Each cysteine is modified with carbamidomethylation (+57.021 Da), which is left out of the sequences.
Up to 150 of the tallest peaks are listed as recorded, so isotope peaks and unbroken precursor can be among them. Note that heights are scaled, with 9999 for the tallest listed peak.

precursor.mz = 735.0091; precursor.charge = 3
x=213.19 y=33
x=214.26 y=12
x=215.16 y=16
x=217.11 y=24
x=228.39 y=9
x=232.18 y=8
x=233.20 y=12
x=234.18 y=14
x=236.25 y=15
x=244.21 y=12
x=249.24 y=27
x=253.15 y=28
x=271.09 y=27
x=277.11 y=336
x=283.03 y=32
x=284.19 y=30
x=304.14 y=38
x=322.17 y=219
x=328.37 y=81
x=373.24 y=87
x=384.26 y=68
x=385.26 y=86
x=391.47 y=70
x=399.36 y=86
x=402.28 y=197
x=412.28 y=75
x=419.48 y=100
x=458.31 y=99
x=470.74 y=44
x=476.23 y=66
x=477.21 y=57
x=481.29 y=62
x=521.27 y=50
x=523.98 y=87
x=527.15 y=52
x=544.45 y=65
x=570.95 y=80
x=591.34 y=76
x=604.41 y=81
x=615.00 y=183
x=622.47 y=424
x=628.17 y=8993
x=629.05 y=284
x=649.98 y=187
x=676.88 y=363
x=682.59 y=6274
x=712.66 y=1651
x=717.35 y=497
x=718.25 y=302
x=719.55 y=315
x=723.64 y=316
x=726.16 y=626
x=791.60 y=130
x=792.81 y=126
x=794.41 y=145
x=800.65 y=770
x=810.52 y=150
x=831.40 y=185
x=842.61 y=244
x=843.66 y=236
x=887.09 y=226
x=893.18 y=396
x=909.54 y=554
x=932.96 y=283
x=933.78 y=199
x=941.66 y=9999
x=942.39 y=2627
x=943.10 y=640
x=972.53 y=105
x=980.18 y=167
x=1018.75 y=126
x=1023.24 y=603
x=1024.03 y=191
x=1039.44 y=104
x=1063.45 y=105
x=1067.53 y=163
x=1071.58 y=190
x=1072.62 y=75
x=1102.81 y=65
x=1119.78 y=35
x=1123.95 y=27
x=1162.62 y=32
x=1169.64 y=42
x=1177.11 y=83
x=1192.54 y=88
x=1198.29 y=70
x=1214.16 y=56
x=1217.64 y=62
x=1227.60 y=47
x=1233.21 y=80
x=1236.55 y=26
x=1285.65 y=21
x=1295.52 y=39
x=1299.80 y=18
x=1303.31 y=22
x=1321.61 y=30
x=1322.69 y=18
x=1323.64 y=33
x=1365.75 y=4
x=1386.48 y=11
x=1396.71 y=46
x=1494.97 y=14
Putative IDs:
#1 YASPEMCFVFSDRYKFR (confidence 65%)
Precursor neutral mass: 2202.005 Da
Assignments: 628.17 -> y14^3 or b15^3 | 682.59 -> y10^2 | 893.18 -> y13^2 | 941.66 -> y14^2 or b15^2

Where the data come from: The peptides come from proteins digested with trypsin. Instrument used: LTQ Orbitrap Velos. Expect fragment mass errors of up to 0.5 m/z.